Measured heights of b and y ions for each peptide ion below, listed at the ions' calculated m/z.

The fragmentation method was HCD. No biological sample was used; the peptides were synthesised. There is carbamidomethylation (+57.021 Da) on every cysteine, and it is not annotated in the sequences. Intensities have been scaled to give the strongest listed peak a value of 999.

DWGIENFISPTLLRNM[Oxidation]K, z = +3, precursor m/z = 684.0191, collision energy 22
147.113 1 y1+
302.114 296 b2+
359.135 239 b3+
408.191 2 y3+
472.219 94 b4+
494.784 19 y8++
538.300 69 y9++
564.292 4 y4+
594.842 105 y10++
601.262 33 b5+
668.376 63 y11++
677.376 3 y5+
715.305 10 b6+
725.398 184 y12++
789.919 650 y13++
846.461 120 y14++
862.373 18 b7+
874.972 999 y15++
952.472 2 b16++
975.457 7 b8+
988.561 9 y8+
1062.489 3 b9+
1075.593 12 y9+
1188.677 2 y10+

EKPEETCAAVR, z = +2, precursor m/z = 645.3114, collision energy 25
175.119 29 y1+
258.145 54 b2+
274.187 9 y2+
345.224 13 y3+
355.198 7 b3+
416.262 11 y4+
484.240 13 b4+
508.721 2 b9++
516.743 999 y9++
576.292 28 y5+
580.790 93 y10++
613.283 20 b5+
677.340 68 y6+
714.330 7 b6+
806.383 59 y7+
874.361 3 b7+
935.425 34 y8+
945.398 4 b8+
1016.435 4 b9+
1032.478 841 y9+
1115.504 7 b10+

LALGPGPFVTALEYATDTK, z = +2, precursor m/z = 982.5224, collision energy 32
147.113 252 y1+
185.128 298 b2+
248.160 212 y2+
464.235 219 y4+
698.336 255 y6+
728.372 204 y13++
805.409 999 y15++
827.378 294 y7+
833.920 536 y16++
890.462 233 y17++
1011.499 236 y9+
1112.547 912 y10+
1211.615 269 y11+
1512.758 236 y14+
1609.811 231 y15+